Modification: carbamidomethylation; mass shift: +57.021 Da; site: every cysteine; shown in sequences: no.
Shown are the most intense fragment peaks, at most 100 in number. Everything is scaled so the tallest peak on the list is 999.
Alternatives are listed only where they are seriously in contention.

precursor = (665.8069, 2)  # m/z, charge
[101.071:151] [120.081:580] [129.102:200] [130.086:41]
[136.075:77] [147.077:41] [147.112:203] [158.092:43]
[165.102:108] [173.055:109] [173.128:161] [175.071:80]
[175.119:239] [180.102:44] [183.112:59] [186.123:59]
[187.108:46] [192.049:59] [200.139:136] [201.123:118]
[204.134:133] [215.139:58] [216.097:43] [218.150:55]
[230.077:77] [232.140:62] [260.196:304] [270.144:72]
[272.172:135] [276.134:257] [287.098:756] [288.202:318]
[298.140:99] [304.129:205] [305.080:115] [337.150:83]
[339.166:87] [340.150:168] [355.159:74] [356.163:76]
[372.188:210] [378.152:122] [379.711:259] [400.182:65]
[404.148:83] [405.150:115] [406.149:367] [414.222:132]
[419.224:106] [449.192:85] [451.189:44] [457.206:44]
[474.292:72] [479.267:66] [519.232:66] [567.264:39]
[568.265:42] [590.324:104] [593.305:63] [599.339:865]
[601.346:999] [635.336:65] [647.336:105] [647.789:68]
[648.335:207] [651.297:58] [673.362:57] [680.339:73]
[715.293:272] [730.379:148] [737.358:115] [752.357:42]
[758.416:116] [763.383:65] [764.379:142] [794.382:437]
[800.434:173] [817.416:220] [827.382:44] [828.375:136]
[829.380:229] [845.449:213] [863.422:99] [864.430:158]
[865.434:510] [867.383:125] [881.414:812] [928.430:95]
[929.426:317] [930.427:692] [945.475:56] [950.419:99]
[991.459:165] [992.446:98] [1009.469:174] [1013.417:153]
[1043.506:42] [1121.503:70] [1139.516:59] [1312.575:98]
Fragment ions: y1 = 175.119, y2 = 232.140, y5 = 593.305, y6 = 680.339, y7 = 737.358, y8 = 794.382, y9 = 881.414, y10 = 1009.469, b2 = 175.071, y1-NH3 = 158.092, y7-CH4SO = 673.362, y8-CH4SO = 730.379, y9-CH4SO = 817.416, y10-CH4SO = 945.475, y10-H2O = 991.459, y10-NH3 = 992.446, y11-NH3 = 1139.516, b3-H2O = 304.129, a2 = 147.077, Q immonium = 101.071, F immonium = 120.081
Proposed sequence: SSFQSGGSTM[Oxidation]LGR (prob. 99%)
Cleavages seen: 9 of 12
Neutral mass: 1329.599 Da
Stretches of unproven order: T9-L11

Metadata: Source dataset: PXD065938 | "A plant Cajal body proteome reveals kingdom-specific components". The sample was obtained from Nicotiana benthamiana. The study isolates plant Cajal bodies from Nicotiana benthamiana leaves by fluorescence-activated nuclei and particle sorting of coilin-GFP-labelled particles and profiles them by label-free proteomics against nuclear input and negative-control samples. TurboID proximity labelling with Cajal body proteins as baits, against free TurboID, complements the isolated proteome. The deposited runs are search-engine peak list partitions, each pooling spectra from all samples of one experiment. Recorded for this sample: material: leaf nuclear fractions and isolated Cajal bodies; extract: fluorescence-activated sorted nuclei and particles, crosslink reversed; method: label-free, Orbitrap Exploris 480, top20 HCD; pooled peak list. The proteins underwent trypsin digestion. Fragment peaks have been charge-reduced to 1+ wherever their charge could be determined.